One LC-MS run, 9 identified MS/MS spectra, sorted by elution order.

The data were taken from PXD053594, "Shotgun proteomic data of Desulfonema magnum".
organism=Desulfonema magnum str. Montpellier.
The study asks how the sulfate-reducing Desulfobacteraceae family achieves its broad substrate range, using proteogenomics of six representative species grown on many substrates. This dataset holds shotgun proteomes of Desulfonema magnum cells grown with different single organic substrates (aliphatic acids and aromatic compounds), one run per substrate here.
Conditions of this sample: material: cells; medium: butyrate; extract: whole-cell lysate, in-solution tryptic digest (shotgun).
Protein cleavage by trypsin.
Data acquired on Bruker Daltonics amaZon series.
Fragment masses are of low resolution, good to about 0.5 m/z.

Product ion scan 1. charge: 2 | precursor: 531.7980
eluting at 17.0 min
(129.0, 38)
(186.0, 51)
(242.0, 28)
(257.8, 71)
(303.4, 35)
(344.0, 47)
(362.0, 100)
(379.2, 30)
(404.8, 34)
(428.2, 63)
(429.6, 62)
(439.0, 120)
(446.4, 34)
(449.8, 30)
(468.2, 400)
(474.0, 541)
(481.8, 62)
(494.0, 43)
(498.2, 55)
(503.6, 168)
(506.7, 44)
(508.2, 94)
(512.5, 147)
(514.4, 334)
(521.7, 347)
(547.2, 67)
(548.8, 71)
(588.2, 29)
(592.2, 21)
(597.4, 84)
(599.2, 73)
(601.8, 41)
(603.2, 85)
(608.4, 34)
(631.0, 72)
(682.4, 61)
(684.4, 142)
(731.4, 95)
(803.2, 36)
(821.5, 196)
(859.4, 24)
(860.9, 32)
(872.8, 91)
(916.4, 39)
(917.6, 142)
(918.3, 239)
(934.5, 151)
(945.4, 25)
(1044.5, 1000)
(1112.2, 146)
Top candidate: KLHHTIEGK (prob. 99%)
Chemical formula: C47H79N15O13
Explained intensity: 26%
Peak assignments: 446.4 = y(4); 547.2 = y(5); 684.4 = y(6); 821.5 = y(7); 934.5 = y(8); 468.2 = y(8)^2+; 379.2 = b(3); 859.4 = b(7); 129.0 = y(1)-H2O; 186.0 = y(2)-H2O; 428.2 = y(4)-H2O; 917.6 = y(8)-NH3; 362.0 = b(3)-NH3; 498.2 = b(4)-H2O; 599.2 = b(5)-H2O

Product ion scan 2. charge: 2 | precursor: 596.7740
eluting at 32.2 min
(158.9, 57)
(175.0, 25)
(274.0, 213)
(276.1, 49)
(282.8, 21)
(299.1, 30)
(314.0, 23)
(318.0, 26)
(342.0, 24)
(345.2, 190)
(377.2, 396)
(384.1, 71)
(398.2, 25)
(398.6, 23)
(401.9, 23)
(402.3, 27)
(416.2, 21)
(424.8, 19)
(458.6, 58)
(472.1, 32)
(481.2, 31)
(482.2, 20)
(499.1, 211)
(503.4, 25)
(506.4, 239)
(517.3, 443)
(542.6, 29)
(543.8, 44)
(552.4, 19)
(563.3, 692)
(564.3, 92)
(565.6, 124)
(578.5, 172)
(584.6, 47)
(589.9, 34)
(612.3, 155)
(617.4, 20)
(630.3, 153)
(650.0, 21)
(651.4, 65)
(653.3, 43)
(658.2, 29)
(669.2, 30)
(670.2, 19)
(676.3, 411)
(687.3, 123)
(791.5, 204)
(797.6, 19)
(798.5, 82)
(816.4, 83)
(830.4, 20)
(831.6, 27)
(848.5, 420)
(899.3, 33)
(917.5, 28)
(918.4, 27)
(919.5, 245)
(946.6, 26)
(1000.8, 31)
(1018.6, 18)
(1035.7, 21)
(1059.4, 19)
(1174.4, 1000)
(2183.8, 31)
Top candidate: TGDAGDLGETTR (prob. 99%)
Chemical formula: C46H77N15O22
Explained intensity: 68%
Peak assignments: 175.0 = y(1); 276.1 = y(2); 377.2 = y(3); 506.4 = y(4); 563.3 = y(5); 676.3 = y(6); 791.5 = y(7); 848.5 = y(8); 919.5 = y(9); 158.9 = b(2); 274.0 = b(3); 345.2 = b(4); 402.3 = b(5); 517.3 = b(6); 630.3 = b(7); 687.3 = b(8); 816.4 = b(9); 917.5 = b(10); 1018.6 = b(11); 658.2 = y(6)-H2O; 830.4 = y(8)-H2O; 384.1 = b(5)-H2O; 499.1 = b(6)-H2O; 612.3 = b(7)-H2O; 669.2 = b(8)-H2O; 798.5 = b(9)-H2O; 899.3 = b(10)-H2O; 564.3 = y(5) iso1

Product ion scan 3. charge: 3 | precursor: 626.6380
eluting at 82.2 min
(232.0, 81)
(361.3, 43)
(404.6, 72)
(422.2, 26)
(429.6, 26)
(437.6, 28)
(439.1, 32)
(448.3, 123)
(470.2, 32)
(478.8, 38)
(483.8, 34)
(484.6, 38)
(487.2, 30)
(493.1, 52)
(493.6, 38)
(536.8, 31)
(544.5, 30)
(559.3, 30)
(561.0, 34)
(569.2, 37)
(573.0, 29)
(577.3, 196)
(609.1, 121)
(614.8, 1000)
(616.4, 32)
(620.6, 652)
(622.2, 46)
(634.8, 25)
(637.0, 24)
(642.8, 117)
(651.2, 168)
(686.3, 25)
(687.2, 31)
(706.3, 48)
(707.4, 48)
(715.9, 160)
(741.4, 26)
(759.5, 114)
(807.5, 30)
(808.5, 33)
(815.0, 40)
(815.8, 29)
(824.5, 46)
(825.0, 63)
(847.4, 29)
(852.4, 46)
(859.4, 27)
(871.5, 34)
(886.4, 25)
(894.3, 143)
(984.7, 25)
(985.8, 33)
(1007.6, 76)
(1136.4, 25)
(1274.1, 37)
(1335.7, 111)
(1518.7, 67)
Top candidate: GKDIESQLLSTEESEGR (prob. 99%)
Chemical formula: C76H128N22O33
Explained intensity: 50%
Peak assignments: 232.0 = y(2); 361.3 = y(3); 448.3 = y(4); 577.3 = y(5); 706.3 = y(6); 807.5 = y(7); 894.3 = y(8); 1007.6 = y(9); 561.0 = y(10)^2+; 1335.7 = y(12); 871.5 = b(8); 984.7 = b(9); 493.1 = b(9)^2+; 651.2 = b(12)^2+; 715.9 = b(13)^2+; 759.5 = b(14)^2+; 852.4 = b(16)^2+; 559.3 = y(5)-H2O; 741.4 = b(7)-NH3; 642.8 = b(12)-NH3^2+ or b(12)-H2O^2+; 620.6 = precursor-H2O^3+

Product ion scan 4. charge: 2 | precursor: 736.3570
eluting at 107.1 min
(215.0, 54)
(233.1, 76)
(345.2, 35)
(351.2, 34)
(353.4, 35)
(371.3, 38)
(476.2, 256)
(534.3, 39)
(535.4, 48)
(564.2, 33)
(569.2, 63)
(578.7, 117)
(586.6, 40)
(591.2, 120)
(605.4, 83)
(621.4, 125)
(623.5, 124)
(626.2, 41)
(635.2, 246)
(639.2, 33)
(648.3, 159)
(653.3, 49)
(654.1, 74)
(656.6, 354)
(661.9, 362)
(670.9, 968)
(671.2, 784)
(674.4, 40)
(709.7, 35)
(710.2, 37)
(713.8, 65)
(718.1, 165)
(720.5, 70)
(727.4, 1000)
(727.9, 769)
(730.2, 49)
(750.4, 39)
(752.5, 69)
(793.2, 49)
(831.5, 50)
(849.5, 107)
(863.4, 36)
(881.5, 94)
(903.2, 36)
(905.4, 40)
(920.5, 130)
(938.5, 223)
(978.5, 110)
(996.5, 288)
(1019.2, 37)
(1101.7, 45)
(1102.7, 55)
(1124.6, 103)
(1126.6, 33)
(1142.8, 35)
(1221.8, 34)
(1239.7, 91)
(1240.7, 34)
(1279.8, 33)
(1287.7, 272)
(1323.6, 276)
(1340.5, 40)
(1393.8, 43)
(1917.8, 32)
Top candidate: ALGEYGEEFKDTL (prob. 99%)
Chemical formula: C66H98N14O24
Explained intensity: 57%
Peak assignments: 233.1 = y(2); 476.2 = y(4); 623.5 = y(5); 752.5 = y(6); 881.5 = y(7); 938.5 = y(8); 1101.7 = y(9); 1287.7 = y(11); 371.3 = b(4); 534.3 = b(5); 591.2 = b(6); 720.5 = b(7); 849.5 = b(8); 996.5 = b(9); 1124.6 = b(10); 1239.7 = b(11); 1340.5 = b(12); 670.9 = b(12)^2+; 605.4 = y(5)-H2O; 863.4 = y(7)-H2O; 920.5 = y(8)-H2O; 353.4 = b(4)-H2O; 831.5 = b(8)-H2O; 978.5 = b(9)-H2O; 1221.8 = b(11)-H2O; 1323.6 = b(12)-NH3; 661.9 = b(12)-H2O^2+; 727.4 = precursor-H2O^2+; 1240.7 = b(11) iso1

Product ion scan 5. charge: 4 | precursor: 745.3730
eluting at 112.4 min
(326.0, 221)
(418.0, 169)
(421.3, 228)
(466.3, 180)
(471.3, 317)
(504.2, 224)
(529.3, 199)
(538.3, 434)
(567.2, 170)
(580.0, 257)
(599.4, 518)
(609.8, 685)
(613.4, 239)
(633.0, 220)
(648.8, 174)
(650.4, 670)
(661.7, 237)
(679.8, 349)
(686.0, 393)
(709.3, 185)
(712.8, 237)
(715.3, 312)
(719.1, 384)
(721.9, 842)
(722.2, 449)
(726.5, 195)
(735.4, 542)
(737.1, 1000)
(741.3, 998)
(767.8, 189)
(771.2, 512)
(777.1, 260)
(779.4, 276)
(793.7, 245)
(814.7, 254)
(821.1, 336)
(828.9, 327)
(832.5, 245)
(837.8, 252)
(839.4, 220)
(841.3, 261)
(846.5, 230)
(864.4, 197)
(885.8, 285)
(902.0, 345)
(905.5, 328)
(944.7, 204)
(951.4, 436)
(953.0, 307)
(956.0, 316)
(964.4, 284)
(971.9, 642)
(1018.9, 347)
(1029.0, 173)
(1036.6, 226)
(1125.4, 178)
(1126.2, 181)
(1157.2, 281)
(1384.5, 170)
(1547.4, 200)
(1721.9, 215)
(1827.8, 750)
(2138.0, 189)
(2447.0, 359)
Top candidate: KGFGFIEQEDGNDVFVHHSAINASGFR (prob. 98%)
Chemical formula: C133H192N38O41
Explained intensity: 33%
Peak assignments: 466.3 = y(4); 721.9 = y(13)^2+; 828.9 = y(15)^2+; 885.8 = y(16)^2+; 1827.8 = y(17); 971.9 = y(18)^2+; 650.4 = b(6); 779.4 = b(7); 661.7 = b(12)^2+; 719.1 = b(13)^2+; 1029.0 = b(18)^2+; 715.3 = b(19)^3+; 712.8 = y(13)-H2O^2+; 326.0 = b(6)^2+ or y(6)^2+; 648.8 = y(12)^2+ or y(18)^3+; 771.2 = y(14)^2+ or y(21)-H2O^3+; 777.1 = y(21)^3+ or b(21)^3+; 905.5 = y(9)-NH3 or y(17)-H2O^2+; 1036.6 = b(9) or y(19)^2+

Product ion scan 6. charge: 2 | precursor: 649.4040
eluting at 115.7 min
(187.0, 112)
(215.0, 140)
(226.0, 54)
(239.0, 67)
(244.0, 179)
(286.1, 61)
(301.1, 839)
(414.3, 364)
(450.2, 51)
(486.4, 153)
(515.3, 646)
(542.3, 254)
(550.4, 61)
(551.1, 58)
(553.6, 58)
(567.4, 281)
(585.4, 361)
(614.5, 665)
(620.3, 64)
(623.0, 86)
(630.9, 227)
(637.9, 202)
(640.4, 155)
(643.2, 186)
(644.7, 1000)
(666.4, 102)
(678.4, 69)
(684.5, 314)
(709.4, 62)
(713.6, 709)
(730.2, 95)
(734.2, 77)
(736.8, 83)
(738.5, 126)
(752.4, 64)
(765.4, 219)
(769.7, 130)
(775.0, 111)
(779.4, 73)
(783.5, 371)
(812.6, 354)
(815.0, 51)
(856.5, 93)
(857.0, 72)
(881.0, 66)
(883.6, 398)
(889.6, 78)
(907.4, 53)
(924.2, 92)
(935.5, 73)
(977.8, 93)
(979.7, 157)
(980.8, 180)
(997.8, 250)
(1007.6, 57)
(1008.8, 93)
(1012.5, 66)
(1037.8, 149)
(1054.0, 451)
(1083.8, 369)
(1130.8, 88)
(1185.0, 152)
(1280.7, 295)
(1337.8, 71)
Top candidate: TLAEAVVVTLGPK (prob. 99%)
Chemical formula: C59H104N14O18
Explained intensity: 59%
Peak assignments: 244.0 = y(2); 301.1 = y(3); 414.3 = y(4); 515.3 = y(5); 614.5 = y(6); 713.6 = y(7); 812.6 = y(8); 883.6 = y(9); 1012.5 = y(10); 1083.8 = y(11); 542.3 = y(11)^2+; 215.0 = b(2); 286.1 = b(3); 486.4 = b(5); 585.4 = b(6); 684.5 = b(7); 783.5 = b(8); 997.8 = b(10); 567.4 = b(6)-H2O; 666.4 = b(7)-H2O; 765.4 = b(8)-H2O; 979.7 = b(10)-H2O; 856.5 = a(9); 640.4 = precursor-H2O^2+

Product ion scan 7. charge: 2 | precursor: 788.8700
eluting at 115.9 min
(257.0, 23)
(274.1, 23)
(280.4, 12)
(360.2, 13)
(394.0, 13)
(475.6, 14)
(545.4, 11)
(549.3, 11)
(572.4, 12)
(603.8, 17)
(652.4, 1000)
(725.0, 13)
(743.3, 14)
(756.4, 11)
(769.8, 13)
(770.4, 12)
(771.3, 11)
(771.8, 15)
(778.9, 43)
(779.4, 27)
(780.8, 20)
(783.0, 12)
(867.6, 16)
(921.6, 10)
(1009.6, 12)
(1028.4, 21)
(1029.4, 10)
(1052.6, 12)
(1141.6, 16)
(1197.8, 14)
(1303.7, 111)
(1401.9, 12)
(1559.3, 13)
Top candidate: LC[Carbamidomethyl]PPTC[Carbamidomethyl]GLEINFR (prob. 90%)
Chemical formula: C68H109N19O20S2
Explained intensity: 76%
Peak assignments: 1303.7 = y(11); 652.4 = y(11)^2+; 274.1 = b(2); 1028.4 = b(9); 1141.6 = b(10); 257.0 = b(2)-NH3; 1029.4 = b(9) iso1

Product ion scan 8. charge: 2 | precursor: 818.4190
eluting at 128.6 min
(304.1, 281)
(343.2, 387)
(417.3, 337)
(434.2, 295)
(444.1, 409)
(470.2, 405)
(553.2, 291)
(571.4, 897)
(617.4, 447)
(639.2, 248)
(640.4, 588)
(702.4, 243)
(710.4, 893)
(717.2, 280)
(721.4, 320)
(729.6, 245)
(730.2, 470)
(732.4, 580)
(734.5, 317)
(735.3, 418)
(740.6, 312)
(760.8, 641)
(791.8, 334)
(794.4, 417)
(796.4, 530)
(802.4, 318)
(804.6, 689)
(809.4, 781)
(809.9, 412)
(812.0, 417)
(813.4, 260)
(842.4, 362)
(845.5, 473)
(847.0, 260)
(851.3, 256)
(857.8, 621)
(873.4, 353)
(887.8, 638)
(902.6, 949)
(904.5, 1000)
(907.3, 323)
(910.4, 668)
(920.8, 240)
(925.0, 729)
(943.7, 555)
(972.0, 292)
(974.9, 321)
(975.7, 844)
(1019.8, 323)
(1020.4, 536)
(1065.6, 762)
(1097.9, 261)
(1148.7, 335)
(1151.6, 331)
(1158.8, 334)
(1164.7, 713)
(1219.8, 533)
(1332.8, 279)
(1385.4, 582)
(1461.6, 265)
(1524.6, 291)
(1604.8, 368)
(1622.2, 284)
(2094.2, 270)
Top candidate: TDALAVYGLDEAIER (prob. 99%)
Chemical formula: C71H114N18O26
Explained intensity: 34%
Peak assignments: 304.1 = y(2); 417.3 = y(3); 617.4 = y(5); 732.4 = y(6); 845.5 = y(7); 902.6 = y(8); 1065.6 = y(9); 1164.7 = y(10); 710.4 = y(13)^2+; 571.4 = b(6); 734.5 = b(7); 904.5 = b(9); 1148.7 = b(11); 1219.8 = b(12); 1332.8 = b(13); 1461.6 = b(14); 809.4 = precursor-H2O^2+

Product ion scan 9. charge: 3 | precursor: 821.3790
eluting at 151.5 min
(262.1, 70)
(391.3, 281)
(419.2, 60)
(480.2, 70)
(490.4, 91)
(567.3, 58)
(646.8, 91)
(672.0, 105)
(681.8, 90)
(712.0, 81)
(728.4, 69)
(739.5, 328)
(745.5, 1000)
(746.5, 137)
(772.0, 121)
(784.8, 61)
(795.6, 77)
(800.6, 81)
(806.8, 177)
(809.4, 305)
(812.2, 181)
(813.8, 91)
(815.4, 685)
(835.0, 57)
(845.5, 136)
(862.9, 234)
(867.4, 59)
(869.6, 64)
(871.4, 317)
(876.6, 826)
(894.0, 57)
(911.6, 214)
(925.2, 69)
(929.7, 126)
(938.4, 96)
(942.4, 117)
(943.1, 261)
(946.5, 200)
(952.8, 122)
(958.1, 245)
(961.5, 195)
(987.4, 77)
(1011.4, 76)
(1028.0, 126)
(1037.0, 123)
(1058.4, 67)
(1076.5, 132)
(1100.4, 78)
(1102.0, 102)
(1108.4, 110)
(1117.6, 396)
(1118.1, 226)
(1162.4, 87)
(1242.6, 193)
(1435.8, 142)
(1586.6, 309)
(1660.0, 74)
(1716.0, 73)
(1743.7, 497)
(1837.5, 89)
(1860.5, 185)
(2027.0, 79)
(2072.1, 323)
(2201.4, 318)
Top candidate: DIPESVTEASAAAC[Carbamidomethyl]LAGTDIVESR (prob. 90%)
Chemical formula: C101H168N28O41S
Explained intensity: 38%
Peak assignments: 262.1 = y(2); 391.3 = y(3); 490.4 = y(4); 876.6 = y(8); 646.8 = y(12)^2+; 681.8 = y(13)^2+; 911.6 = y(18)^2+; 1117.6 = y(22)^2+; 871.4 = b(8); 942.4 = b(9); 1100.4 = b(11); 1242.6 = b(13); 1586.6 = b(16); 987.4 = b(20)^2+; 2072.1 = b(21); 929.7 = y(9)-H2O; 1011.4 = b(10)-H2O; 784.8 = b(16)-H2O^2+; 815.4 = precursor-H2O^3+